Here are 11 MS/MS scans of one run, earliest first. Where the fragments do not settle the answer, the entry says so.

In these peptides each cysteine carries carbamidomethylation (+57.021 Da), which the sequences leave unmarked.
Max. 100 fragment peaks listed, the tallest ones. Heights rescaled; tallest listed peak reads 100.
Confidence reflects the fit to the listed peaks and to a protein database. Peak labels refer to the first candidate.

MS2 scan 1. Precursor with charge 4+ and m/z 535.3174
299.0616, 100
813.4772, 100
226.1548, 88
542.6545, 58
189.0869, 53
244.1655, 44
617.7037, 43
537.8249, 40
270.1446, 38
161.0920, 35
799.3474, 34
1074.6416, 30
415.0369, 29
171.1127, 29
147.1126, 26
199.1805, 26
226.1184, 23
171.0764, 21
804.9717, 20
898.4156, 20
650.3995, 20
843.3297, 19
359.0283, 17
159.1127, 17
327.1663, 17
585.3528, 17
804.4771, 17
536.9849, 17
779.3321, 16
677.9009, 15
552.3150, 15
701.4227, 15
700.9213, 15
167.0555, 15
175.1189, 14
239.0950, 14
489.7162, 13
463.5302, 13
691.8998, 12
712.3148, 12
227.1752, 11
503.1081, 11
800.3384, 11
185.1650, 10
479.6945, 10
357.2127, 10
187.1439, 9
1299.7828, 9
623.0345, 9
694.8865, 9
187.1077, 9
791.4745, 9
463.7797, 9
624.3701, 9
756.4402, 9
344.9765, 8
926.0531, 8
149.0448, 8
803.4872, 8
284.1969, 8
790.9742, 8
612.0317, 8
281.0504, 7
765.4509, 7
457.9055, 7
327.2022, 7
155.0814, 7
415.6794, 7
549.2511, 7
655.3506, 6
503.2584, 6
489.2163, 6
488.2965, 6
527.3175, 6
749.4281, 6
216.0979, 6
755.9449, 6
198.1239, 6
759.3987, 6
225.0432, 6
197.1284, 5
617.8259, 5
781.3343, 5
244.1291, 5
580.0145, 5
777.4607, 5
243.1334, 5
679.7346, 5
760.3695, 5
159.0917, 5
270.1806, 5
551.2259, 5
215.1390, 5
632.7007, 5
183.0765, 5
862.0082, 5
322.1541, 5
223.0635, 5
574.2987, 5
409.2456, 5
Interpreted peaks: y1 +K 147.1126; y2 +P 244.1655; y10 1074.6416; y10²⁺ 537.8249; y12 +PK 1299.7828; y12²⁺ 650.3995; y13²⁺ +T 700.9213; y15²⁺ +PQ 813.4772; y15³⁺ 542.6545; y16³⁺ +K 585.3528; y17²⁺ +P 926.0531; y17³⁺ 617.7037; y17⁴⁺ 463.5302; y18⁴⁺ +V 488.2965; y19³⁺ +S 679.7346; b2 +TS 189.0869; y2-H2O 226.1548; y14-H2O²⁺ 755.9449; y14-NH3²⁺ 756.4402; y15-H2O²⁺ 804.4771; y15-NH3²⁺ 804.9717; b2-H2O 171.0764; b3-H2O 270.1446; a2 161.0920; int. PQT 327.1663; int. TPK 327.2022; int. PKPQT 552.3150; y17⁴⁺ M+1 463.7797; y13²⁺ M+1 701.4227
Potential peptides:
1. TSVPKPQTPKPGPIRPNVPK, 95%
Explained intensity: 50%
Measured neutral mass: 2137.240 Da

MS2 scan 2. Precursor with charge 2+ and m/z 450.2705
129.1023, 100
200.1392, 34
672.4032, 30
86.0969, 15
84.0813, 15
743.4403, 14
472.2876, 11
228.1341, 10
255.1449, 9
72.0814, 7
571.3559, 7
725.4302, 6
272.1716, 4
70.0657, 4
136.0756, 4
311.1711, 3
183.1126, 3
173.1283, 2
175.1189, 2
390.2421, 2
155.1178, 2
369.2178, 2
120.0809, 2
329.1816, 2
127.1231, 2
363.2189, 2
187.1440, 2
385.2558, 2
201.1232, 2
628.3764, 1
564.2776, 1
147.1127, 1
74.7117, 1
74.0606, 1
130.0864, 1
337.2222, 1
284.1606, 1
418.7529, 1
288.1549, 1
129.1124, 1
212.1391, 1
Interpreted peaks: no ion series assigned
Potential peptides: unassigned
Measured neutral mass: 898.526 Da

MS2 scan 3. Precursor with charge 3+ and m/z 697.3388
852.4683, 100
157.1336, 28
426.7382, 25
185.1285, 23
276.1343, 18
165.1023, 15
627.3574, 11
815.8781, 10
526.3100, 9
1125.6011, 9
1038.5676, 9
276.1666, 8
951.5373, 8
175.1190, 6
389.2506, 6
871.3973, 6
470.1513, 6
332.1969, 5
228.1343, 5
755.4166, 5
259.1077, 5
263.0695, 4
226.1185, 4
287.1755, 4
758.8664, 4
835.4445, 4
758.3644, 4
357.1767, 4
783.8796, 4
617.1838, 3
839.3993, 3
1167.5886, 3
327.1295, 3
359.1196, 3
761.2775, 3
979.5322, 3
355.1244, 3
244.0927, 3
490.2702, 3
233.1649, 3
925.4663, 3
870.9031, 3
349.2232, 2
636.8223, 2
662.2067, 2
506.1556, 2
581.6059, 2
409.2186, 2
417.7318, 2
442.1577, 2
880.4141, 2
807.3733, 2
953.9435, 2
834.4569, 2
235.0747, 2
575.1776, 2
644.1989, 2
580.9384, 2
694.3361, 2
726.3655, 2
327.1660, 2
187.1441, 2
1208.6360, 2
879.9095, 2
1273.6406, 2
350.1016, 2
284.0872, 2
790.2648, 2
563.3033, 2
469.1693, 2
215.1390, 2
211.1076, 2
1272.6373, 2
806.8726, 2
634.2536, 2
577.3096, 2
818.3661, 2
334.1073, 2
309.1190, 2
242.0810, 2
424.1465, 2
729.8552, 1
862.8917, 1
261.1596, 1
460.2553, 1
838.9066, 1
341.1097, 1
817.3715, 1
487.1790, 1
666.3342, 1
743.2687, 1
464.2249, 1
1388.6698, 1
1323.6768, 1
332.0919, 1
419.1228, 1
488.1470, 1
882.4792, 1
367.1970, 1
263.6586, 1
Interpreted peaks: no ion series assigned
Potential peptides: no peptide assigned
Measured neutral mass: 2088.995 Da

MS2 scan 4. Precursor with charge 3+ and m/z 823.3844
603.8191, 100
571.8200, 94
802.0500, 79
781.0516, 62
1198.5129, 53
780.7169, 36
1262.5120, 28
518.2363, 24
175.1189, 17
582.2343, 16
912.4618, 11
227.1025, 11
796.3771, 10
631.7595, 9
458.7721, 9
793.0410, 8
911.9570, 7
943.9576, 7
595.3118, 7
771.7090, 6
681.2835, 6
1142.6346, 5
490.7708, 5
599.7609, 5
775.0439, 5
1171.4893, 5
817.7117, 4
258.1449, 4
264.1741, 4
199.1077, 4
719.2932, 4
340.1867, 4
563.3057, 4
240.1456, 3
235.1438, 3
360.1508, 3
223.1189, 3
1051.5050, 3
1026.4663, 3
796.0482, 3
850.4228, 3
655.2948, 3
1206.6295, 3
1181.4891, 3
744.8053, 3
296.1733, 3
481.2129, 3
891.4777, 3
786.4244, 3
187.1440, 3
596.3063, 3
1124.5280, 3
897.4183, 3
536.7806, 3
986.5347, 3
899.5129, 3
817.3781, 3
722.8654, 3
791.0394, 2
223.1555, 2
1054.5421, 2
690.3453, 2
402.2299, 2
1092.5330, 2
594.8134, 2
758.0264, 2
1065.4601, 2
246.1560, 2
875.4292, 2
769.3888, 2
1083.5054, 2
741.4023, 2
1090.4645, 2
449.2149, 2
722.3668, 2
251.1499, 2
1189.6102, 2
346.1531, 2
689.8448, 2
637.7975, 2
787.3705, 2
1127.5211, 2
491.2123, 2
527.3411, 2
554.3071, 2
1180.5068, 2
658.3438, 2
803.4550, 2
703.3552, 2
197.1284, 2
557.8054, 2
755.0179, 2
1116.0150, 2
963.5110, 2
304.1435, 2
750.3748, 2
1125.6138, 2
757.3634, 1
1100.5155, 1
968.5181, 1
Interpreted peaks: y1 +R 175.1189; y4²⁺ +LM[+15.9949]R 296.1733; y7²⁺ +IFE 490.7708; y9 +PE 1206.6295; y9²⁺ 603.8191; y11²⁺ +GD 689.8448; y14²⁺ +IEE 875.4292; y15²⁺ +H 943.9576; b2 +M[+15.9949]R 304.1435; b4 +YD 582.2343; b5 +H 719.2932; b5²⁺ 360.1508; b7²⁺ +IE 481.2129; b8 +E 1090.4645; b10 +GD 1262.5120; b10²⁺ 631.7595; b12²⁺ +PE 744.8053; y4-CH4SO 527.3411; y4-CH4SO²⁺ 264.1741; y5-NH3 703.3552; y6-CH4SO 803.4550; y6-NH3 850.4228; y7-NH3 963.5110; y7-CH4SO²⁺ 458.7721; y9-CH4SO 1142.6346; y9-NH3 1189.6102; y9-CH4SO²⁺ 571.8200; y9-H2O²⁺ 594.8134; y9-NH3²⁺ 595.3118; y15-CH4SO²⁺ 911.9570; b2-CH4SO 240.1456; b4-CH4SO 518.2363; b5-CH4SO 655.2948; b7-CH4SO 897.4183; b8-CH4SO 1026.4663; b10-CH4SO 1198.5129; parent-CH4SO³⁺ 802.0500; parent-H2O³⁺ 817.3781; parent-NH3³⁺ 817.7117; int. PEI 340.1867; y11²⁺ M+1 690.3453; y15-CH4SO²⁺ M+1 912.4618
Potential peptides:
1. M[+15.9949]RYDHIEEGDPEIFELM[+15.9949]RR, 99%
Explained intensity: 67%
Measured neutral mass: 2467.131 Da

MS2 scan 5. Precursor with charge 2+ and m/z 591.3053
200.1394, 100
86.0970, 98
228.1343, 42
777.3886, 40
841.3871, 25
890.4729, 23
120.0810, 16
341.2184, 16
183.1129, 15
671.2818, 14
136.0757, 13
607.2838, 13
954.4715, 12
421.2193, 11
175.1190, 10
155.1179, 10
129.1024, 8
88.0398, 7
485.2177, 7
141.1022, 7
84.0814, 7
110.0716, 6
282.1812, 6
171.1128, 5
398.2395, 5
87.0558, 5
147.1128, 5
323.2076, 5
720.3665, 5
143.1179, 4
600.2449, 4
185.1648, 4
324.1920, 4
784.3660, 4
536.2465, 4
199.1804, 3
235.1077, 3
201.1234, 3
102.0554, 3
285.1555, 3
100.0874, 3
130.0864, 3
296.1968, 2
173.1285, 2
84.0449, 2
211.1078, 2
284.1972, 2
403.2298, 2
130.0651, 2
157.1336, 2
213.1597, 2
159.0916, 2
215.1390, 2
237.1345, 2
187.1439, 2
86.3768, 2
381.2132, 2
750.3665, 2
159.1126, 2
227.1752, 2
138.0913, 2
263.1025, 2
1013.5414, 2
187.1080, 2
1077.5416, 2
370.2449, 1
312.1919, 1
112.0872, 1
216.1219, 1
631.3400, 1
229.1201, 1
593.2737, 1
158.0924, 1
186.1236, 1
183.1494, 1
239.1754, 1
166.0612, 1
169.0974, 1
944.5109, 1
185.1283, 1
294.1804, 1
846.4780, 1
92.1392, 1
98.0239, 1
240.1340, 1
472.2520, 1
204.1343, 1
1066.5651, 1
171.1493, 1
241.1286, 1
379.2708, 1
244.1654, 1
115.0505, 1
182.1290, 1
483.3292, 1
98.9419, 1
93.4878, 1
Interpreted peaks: no ion series assigned
Potential peptides: not identified
Measured neutral mass: 1180.596 Da

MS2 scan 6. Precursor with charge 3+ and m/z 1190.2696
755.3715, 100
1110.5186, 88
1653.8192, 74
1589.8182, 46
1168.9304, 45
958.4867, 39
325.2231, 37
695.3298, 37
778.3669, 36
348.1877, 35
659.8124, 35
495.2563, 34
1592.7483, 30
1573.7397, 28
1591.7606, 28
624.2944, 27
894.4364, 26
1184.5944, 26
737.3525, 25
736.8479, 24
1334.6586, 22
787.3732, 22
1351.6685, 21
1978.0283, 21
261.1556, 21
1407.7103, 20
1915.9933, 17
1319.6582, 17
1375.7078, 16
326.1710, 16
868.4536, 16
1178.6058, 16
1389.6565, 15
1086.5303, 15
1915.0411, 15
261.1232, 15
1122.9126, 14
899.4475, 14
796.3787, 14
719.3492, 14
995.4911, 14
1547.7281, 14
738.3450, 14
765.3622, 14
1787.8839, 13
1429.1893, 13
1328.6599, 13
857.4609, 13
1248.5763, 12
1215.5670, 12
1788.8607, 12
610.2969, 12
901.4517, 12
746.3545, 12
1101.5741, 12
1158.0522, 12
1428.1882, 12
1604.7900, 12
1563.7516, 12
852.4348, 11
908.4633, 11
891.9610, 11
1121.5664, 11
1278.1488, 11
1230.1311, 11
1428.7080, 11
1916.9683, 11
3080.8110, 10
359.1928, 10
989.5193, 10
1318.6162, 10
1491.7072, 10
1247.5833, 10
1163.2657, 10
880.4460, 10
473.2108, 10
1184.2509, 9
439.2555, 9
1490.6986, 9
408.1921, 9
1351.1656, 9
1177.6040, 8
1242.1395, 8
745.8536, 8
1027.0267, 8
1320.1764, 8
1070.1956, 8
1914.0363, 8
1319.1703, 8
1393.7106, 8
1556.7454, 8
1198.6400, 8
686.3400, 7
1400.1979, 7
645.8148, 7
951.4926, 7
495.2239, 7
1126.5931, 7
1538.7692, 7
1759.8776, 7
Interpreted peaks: y2 +NK 261.1556; y3 +S 348.1877; y4 +F 495.2563; y6 +PY 755.3715; y7 +L 868.4536; y9 +AM[+15.9949] 1086.5303; y10 +E 1215.5670; y11 +L 1328.6599; y14 +PEV 1653.8192; y17 +PVK 1978.0283; y17²⁺ 989.5193; y22²⁺ 1230.1311; y29³⁺ 1122.9126; b4 473.2108; b6 +FV 719.3492; b8 +YL 995.4911; b9 +D 1110.5186; b10 +H 1247.5833; b10²⁺ 624.2944; b11 +A 1318.6162; b11²⁺ 659.8124; b12 +A 1389.6565; b12²⁺ 695.3298; b13 +T 1490.6986; b13²⁺ 745.8536; b14 +T 1591.7606; b14²⁺ 796.3787; b16 +PV 1787.8839; b16²⁺ 894.4364; b17²⁺ +K 958.4867; b21²⁺ 1177.6040; b22²⁺ +E 1242.1395; b24²⁺ +AM[+15.9949] 1351.1656; b25²⁺ +L 1407.7103; y6-H2O 737.3525; y6-NH3 738.3450; y8-CH4SO 951.4926; y13-H2O 1538.7692; y14-CH4SO 1589.8182; y17-CH4SO 1914.0363; b13-H2O²⁺ 736.8479; b14-H2O 1573.7397; b14-H2O²⁺ 787.3732; a14 1563.7516; a16 1759.8776; parent-CH4SO³⁺ 1168.9304; parent-H2O³⁺ 1184.2509; parent-NH3³⁺ 1184.5944; int. PY 261.1232; int. PVK 325.2231; int. PEV 326.1710; int. PYF 408.1921; int. PEVL 439.2555; int. PYFS 495.2239; b13²⁺ M+1 746.3545; b10 M+1 1248.5763; b24²⁺ M+1 1351.6685; b13 M+1 1491.7072; y17-CH4SO M+1 1915.0411
Potential peptides:
1. SDNRFVYLDHAATTPVKPEVLEAM[+15.9949]LPYFSNK, 99%
Explained intensity: 71%
Measured neutral mass: 3567.787 Da

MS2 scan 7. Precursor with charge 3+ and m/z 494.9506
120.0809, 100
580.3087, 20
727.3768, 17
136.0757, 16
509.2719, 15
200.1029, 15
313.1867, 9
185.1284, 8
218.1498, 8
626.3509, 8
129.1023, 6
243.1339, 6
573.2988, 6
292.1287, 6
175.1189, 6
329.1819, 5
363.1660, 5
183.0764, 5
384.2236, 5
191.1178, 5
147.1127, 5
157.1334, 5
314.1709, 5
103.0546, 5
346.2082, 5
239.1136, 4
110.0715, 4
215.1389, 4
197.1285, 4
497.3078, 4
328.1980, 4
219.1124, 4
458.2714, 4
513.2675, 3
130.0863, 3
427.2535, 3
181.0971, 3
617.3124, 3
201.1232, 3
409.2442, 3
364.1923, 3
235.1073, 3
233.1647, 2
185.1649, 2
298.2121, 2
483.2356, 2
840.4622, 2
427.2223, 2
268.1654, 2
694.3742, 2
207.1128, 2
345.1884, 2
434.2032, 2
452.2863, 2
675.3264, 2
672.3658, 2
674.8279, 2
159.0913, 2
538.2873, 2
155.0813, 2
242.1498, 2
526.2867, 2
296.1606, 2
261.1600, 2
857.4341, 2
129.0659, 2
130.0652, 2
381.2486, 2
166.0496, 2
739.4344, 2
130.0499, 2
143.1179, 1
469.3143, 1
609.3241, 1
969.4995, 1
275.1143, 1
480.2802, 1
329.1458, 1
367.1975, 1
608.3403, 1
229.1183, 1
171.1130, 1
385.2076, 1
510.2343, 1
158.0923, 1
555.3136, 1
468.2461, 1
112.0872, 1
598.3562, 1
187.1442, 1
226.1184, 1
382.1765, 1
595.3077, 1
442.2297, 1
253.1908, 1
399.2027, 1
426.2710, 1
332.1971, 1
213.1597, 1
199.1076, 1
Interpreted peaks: no ion series assigned
Potential peptides: unknown
Measured neutral mass: 1481.830 Da

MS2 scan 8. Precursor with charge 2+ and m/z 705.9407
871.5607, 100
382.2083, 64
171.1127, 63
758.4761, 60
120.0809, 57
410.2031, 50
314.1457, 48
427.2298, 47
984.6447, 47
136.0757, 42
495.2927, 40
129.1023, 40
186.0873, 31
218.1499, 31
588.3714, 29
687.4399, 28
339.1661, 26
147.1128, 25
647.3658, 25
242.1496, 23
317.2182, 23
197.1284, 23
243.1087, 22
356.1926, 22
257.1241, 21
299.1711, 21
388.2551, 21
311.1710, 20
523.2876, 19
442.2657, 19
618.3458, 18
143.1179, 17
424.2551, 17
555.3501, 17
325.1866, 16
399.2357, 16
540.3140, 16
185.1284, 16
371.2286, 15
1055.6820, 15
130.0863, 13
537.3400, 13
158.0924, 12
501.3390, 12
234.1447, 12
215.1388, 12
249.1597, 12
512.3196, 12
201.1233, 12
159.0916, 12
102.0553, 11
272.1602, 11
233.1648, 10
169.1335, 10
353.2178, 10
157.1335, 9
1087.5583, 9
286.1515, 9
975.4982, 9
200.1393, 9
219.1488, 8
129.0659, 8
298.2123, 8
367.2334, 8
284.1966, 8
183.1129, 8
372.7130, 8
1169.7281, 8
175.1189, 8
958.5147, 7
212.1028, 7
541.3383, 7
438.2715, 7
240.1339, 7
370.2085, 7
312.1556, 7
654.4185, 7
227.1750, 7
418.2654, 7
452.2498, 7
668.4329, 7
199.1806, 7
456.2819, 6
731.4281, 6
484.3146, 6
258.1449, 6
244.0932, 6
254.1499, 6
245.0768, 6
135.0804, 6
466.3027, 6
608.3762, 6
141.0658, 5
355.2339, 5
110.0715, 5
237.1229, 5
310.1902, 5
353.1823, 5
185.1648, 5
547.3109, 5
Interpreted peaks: no ion series assigned
Potential peptides: unknown
Measured neutral mass: 1409.867 Da

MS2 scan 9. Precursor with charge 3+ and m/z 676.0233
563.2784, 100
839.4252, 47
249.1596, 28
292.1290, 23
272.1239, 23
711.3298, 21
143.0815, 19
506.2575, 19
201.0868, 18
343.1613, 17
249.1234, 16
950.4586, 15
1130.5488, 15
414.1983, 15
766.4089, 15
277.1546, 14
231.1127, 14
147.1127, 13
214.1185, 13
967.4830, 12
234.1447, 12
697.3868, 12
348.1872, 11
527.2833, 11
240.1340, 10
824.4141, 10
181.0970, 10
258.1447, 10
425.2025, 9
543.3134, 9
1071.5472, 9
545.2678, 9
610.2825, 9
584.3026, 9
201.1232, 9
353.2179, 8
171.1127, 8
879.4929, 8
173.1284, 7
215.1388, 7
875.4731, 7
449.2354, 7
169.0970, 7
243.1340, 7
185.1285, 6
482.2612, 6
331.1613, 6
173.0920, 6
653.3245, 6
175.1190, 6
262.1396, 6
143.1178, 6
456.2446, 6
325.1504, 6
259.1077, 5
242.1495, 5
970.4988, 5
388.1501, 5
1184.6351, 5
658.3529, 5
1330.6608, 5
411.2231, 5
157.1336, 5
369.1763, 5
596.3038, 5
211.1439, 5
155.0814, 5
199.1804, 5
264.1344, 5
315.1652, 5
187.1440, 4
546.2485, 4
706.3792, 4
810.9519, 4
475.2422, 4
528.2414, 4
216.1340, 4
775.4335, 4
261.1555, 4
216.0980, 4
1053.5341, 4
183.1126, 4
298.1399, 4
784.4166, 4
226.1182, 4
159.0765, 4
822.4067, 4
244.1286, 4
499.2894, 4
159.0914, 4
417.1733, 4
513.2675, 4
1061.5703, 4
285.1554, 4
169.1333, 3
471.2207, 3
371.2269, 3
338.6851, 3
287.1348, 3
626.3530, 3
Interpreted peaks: y1 +K 147.1127; y2 +D 262.1396; y3 +Y 425.2025; y5 +GQ 610.2825; y6 +T 711.3298; y7 +L 824.4141; y10²⁺ +ETL 584.3026; y13²⁺ +LRL 775.4335; y14²⁺ +A 810.9519; y15²⁺ +E 875.4731; y2-H2O 244.1286; b2-H2O 259.1077; b3-H2O 388.1501; b8-H2O 970.4988; b9-H2O 1071.5472; b10-H2O 1184.6351; a2 249.1234
Potential peptides:
1. EFEALRLETLLTGQYDK, 99%
Explained intensity: 16%
Measured neutral mass: 2025.048 Da

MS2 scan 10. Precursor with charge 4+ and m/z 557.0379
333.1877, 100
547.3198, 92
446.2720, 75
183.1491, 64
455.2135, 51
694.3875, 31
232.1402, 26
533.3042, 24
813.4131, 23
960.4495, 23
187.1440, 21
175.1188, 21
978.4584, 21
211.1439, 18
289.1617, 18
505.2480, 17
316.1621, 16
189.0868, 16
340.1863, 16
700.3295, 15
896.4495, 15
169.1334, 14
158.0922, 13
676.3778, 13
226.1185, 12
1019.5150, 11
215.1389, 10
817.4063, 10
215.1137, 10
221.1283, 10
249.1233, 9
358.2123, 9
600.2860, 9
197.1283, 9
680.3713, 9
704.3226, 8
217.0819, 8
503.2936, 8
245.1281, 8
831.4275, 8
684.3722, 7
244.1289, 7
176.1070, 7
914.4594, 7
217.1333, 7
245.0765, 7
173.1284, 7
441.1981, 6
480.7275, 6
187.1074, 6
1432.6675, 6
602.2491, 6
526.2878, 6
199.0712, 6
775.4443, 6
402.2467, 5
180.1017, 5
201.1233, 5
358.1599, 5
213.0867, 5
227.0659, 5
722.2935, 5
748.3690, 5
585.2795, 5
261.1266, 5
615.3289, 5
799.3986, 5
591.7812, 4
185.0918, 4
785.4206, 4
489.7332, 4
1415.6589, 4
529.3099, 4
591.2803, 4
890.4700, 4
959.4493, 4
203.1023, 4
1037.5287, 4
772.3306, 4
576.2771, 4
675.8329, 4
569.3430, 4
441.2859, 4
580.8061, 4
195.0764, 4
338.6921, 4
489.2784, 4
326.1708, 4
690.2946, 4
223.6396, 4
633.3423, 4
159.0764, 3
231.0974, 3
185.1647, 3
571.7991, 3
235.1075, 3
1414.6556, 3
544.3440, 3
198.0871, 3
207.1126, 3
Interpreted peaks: no ion series assigned
Potential peptides: not identified
Measured neutral mass: 2224.122 Da

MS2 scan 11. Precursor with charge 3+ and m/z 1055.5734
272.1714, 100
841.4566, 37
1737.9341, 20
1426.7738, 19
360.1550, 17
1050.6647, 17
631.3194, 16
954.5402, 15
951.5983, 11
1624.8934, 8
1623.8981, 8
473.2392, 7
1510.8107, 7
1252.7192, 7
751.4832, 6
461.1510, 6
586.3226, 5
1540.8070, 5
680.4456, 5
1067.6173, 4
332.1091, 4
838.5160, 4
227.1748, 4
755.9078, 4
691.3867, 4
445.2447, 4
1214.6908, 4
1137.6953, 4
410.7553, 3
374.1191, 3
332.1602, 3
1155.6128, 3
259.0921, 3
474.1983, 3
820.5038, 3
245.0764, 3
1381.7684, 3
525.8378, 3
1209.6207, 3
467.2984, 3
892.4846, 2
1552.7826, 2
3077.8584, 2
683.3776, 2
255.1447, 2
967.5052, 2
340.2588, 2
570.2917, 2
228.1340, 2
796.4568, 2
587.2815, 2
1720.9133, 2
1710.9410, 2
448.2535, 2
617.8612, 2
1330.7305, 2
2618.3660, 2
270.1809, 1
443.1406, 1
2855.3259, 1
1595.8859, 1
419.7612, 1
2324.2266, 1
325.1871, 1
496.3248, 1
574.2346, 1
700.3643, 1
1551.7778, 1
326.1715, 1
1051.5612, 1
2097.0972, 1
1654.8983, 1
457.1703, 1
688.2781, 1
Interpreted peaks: no ion series assigned
Potential peptides: none found
Measured neutral mass: 3163.698 Da

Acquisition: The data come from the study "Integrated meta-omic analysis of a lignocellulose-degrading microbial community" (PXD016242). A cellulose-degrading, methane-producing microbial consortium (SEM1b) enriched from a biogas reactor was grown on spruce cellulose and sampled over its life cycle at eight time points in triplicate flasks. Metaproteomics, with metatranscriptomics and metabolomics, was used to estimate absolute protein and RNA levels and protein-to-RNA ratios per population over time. The sample: organism: SEM1b microbial consortium (Ruminiclostridium thermocellum, Coprothermobacter proteolyticus, Methanothermobacter thermautotrophicus and others); material: cells from culture; medium: spruce cellulose medium; time: 23 h. Protease for the digest: trypsin. Instrument: Q Exactive, HCD.